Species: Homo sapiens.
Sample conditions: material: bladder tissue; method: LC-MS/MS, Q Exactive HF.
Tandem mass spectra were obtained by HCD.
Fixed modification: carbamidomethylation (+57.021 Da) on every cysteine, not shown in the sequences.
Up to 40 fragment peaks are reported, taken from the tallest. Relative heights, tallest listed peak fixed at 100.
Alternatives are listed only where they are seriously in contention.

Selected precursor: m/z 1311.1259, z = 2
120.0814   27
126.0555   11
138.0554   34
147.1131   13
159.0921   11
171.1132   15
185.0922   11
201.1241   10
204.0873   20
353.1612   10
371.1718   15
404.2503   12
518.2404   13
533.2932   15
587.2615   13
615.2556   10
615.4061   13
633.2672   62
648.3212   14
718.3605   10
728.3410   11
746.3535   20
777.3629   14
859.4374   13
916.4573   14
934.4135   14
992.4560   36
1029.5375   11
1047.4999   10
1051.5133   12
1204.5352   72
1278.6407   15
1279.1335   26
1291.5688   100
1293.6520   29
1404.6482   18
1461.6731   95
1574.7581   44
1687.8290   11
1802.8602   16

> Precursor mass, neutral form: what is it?
The calculation (m/z − 1.00728) × 2 returns 2620.237 Da.

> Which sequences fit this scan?
VAMPSWFDIIGLSPDSQEDESGIK
Probability: 0.99

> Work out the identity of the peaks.
147.1131  y1+
404.2503  y4+
533.2932  y5+
648.3212  y6+
777.3629  y7+
992.4560  y9+
1204.5352  y11+
1291.5688  y12+
1404.6482  y13+
1461.6731  y14+
1574.7581  y15+
1687.8290  y16+
1802.8602  y17+
171.1132  b2+
934.4135  b8+
1047.4999  b9+
185.0922  internal PS
201.1241  internal LS
353.1612  internal PSW-H2O
371.1718  internal PSW
518.2404  internal PSWF
633.2672  internal PSWFD
746.3535  internal PSWFDI
120.0814  immonium F
159.0921  immonium W

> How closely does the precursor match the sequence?
Theoretical m/z 1311.1256; mass error +0.2 ppm.

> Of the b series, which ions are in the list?
b2, b8 and b9.

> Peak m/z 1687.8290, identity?
m/z: 1687.8290 | Ion: y16+ | Description: the last 16 residues (IIGLSPDSQEDESGIK), charge 1+